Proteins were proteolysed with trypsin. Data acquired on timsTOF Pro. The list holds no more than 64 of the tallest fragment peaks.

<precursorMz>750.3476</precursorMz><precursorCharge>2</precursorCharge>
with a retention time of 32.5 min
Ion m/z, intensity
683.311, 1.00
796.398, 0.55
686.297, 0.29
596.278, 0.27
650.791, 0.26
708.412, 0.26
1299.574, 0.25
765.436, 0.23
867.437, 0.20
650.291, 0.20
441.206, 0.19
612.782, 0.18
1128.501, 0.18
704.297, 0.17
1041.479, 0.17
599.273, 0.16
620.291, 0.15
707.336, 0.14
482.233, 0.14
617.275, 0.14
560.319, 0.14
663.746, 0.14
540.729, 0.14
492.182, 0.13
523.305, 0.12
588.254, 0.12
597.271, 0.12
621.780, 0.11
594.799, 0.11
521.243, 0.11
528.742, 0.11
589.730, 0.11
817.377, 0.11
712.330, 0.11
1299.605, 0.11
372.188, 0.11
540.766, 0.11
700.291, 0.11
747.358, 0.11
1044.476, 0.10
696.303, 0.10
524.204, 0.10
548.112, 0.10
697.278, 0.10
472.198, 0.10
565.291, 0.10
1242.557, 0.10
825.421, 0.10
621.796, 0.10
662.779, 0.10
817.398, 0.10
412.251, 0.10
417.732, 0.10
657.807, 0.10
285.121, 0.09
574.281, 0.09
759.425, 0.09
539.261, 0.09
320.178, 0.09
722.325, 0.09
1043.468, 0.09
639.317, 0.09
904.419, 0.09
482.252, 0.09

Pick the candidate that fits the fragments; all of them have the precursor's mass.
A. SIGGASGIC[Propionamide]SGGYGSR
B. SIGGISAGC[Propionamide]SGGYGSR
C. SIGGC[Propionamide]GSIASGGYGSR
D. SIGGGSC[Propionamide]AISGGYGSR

Option D. How many b and y ions match? 10 for A, 10 for B, 11 for C and 16 for D.

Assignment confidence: near certain
Assigned peaks: 482.23 y4 | 539.26 y5 | 596.28 y6 | 683.31 y7 | 796.40 y8 | 867.44 y9 | 1041.48 y10 | 521.24 y10++ | 1128.50 y11 | 1242.56 y13 | 621.78 y13++ | 1299.57 y14 | 650.29 y14++ | 372.19 b5 | 704.30 b8 | 904.42 b10 | 441.21 b6-H2O | 686.30 b8-H2O | 650.79 y14++ 13C